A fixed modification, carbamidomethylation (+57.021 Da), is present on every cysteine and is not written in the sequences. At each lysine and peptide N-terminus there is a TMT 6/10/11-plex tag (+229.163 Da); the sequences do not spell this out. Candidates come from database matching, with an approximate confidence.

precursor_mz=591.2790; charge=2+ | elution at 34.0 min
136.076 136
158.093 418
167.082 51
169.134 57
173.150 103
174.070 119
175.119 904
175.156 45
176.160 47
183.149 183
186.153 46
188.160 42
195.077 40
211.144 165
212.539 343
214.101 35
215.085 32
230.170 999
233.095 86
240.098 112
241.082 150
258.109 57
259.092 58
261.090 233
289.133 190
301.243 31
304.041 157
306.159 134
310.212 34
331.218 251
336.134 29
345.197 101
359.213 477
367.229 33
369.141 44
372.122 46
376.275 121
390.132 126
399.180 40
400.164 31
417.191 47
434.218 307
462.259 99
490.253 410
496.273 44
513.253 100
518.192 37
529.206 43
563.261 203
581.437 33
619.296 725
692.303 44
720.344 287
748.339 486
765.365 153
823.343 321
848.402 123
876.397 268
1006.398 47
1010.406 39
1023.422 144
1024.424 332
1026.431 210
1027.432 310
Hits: {"EMEEQMR": "high, 99%"}
Molecular formula: C44[13C]4H81N12[15N]O17S2; Monoisotopic mass: 1180.5419 Da; Explained intensity: 68%; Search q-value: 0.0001; Protein match: Splicing factor, proline- and glutamine-rich (Sfpq, Q8VIJ6); Taxon: Mus musculus; Neutral mass: 1180.543 Da; Stretches of unproven order: none
Assigned peaks: y1-NH3 (158.093); y1 (175.119); intact tag (230.170); internal ME-CO (233.095); internal EQ-H2O (240.098); internal EE-H2O (241.082); internal EQ (258.109); internal EE (259.092); internal ME (261.090); y2-NH3 (289.133); y2 (306.159); a1 (331.218); b1 (359.213); internal MEE-H2O (372.122); internal MEE (390.132); y3-NH3 (417.191); y3 (434.218); a2 (462.259); b2 (490.253); internal MEEQ (518.192); y4 (563.261); b3 (619.296); y5 (692.303); a4 (720.344); b4 (748.339); y6 (823.343); a5 (848.402); b5 (876.397)

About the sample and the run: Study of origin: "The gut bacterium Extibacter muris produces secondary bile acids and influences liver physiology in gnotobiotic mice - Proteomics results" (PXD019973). The origin of the sample is Mus musculus. The protein sample was treated with trypsin for digestion. Data acquired on Q Exactive HF.